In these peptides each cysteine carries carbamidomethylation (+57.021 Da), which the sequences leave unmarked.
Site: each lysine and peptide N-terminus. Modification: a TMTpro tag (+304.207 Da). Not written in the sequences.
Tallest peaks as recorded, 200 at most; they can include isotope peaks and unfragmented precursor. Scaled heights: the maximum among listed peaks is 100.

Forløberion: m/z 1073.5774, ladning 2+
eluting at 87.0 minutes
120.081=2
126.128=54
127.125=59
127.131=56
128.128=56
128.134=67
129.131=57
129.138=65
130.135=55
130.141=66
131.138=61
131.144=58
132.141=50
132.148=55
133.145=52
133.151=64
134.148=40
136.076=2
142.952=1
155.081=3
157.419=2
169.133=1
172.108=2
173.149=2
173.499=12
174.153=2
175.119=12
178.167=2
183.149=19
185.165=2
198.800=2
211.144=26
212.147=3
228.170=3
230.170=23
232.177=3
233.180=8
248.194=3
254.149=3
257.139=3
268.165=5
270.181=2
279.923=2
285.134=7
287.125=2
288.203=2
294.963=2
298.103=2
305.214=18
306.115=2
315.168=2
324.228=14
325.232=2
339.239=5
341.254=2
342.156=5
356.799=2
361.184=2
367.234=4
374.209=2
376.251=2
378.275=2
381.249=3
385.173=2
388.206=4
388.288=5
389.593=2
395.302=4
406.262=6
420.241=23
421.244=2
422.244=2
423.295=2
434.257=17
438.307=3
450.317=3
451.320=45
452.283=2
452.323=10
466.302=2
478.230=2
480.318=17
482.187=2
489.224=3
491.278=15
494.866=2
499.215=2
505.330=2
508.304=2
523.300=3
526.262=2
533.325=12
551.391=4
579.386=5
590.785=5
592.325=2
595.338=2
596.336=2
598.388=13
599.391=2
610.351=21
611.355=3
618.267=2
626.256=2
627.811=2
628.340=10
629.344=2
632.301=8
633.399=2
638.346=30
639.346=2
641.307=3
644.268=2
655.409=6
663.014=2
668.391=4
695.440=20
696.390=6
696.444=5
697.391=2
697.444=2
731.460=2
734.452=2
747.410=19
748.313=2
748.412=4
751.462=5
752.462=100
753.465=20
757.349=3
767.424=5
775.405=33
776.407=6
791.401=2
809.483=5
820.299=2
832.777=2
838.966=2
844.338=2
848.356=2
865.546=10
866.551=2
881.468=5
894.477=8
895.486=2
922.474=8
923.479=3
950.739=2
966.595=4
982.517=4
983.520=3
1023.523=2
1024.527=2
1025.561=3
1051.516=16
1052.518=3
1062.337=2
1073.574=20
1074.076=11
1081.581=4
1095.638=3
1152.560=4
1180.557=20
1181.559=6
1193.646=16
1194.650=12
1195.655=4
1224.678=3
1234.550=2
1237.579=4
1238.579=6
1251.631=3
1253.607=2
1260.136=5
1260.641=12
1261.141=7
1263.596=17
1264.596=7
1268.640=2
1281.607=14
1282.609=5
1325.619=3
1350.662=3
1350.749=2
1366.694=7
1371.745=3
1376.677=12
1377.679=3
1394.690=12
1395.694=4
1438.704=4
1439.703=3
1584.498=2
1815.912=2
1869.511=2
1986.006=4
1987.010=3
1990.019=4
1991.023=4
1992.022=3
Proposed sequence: EGFHFEETLPGFK
P(correct): 0.99
Modified residues: only the fixed ones
Calculated monoisotopic mass: 2145.1392 Da
Precursor mass error: +0.5 ppm
Intensity explained: 77%
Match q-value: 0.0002
Residues whose order the peaks leave open: none
Ions assigned: 120.08 -> imm F | 126.13 -> tag reporter | 127.13 -> tag reporter | 127.13 -> tag reporter | 128.13 -> tag reporter | 128.13 -> tag reporter | 129.13 -> tag reporter | 129.14 -> tag reporter | 130.14 -> tag reporter | 130.14 -> tag reporter | 131.14 -> tag reporter | 131.14 -> tag reporter | 132.14 -> tag reporter | 132.15 -> tag reporter | 133.15 -> tag reporter | 133.15 -> tag reporter | 134.15 -> tag reporter | 155.08 -> PG internal | 183.15 -> LP-CO internal | 211.14 -> LP internal | 212.15 -> LP internal M+1 | 257.14 -> FH-CO internal | 268.17 -> LPG internal | 285.13 -> FH internal | 305.21 -> tag ion | 342.16 -> GFH internal | 406.26 -> a1 | 434.26 -> b1 | 451.32 -> y1 | 452.32 -> y1 M+1 | 489.22 -> GFHF internal | 491.28 -> b2 | 526.26 -> b6^2 | 590.79 -> b7^2 | 598.39 -> y2 | 599.39 -> y2 M+1 | 610.35 -> a3 | 611.36 -> a3 M+1 | 632.30 -> b8-H2O^2 | 638.35 -> b3 | 639.35 -> b3 M+1 | 641.31 -> b8^2 | 655.41 -> y3 | 734.45 -> y4-H2O | 747.41 -> a4 | 748.41 -> a4 M+1 | 752.46 -> y4 | 753.47 -> y4 M+1 | 775.41 -> b4 | 776.41 -> b4 M+1 | 865.55 -> y5 | 866.55 -> y5 M+1 | 894.48 -> a5 | 895.49 -> a5 M+1 | 922.47 -> b5 | 923.48 -> b5 M+1 | 966.60 -> y6 | 1023.52 -> a6 | 1024.53 -> a6 M+1 | 1051.52 -> b6 | 1052.52 -> b6 M+1 | 1073.57 -> p^2 | 1074.08 -> p^2 M+1 | 1095.64 -> y7 | 1152.56 -> a7 | 1180.56 -> b7 | 1181.56 -> b7 M+1 | 1224.68 -> y8 | 1253.61 -> a8 | 1263.60 -> b8-H2O | 1264.60 -> b8-H2O M+1 | 1281.61 -> b8 | 1282.61 -> b8 M+1 | 1366.69 -> a9 | 1371.75 -> y9 | 1376.68 -> b9-H2O | 1377.68 -> b9-H2O M+1 | 1394.69 -> b9 | 1395.69 -> b9 M+1

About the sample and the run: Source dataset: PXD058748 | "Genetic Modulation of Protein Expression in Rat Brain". Taxonomy: Rattus norvegicus. Conditions of this sample: material: whole brain. Peptides were generated by digestion with trypsin. Mass spectrometer: Orbitrap Fusion. Fragmentation method: HCD.